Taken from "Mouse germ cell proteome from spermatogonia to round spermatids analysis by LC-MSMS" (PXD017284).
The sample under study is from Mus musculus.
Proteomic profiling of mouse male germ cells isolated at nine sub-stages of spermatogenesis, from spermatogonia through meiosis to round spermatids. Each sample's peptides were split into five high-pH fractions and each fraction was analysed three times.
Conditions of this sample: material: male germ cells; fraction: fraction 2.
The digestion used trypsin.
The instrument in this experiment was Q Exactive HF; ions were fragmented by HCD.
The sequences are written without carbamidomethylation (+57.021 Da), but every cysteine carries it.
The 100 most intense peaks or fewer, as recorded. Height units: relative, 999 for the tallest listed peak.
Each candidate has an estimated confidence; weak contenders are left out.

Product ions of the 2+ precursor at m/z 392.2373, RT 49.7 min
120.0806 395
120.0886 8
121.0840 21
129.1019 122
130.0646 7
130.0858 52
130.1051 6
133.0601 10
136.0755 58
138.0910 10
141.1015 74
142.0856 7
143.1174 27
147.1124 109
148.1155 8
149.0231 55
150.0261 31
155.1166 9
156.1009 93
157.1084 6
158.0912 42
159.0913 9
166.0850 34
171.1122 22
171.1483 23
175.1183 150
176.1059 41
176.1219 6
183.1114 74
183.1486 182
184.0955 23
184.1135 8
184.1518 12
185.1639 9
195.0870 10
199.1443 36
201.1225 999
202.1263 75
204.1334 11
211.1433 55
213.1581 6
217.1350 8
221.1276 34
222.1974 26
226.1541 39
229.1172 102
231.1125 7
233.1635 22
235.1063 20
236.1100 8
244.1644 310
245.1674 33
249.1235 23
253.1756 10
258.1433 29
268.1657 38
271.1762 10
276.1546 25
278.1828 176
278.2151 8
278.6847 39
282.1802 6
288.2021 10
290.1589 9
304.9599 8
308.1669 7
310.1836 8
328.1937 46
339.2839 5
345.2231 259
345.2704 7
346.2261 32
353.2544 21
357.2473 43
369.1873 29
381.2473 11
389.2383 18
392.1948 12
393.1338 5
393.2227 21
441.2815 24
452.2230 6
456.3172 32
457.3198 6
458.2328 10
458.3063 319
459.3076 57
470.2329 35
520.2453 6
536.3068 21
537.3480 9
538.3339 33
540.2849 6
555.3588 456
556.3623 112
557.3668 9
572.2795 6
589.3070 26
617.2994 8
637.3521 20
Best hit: DIPLGIR (95%)
Intensity explained: 58% | Bond coverage: 5 of 6
Marked peaks: 143.12 int(LG-CO); 157.11 y1-H2O; 158.09 y1-NH3; 171.11 int(LG); 175.12 y1; 176.12 y1 isotope; 183.15 int(IP-CO); 184.15 int(IP-CO) isotope; 201.12 a2; 202.13 a2 isotope; 211.14 int(IP); 229.12 b2; 268.17 int(PLG); 271.18 y2-NH3; 278.18 y5^2+; 278.68 y5^2+ isotope; 288.20 y2; 328.19 y3-NH3; 345.22 y3; 346.23 y3 isotope; 381.25 int(IPLG); 441.28 y4-NH3; 458.31 y4; 459.31 y4 isotope; 538.33 y5-NH3; 555.36 y5; 556.36 y5 isotope; 557.37 y5 2nd isotope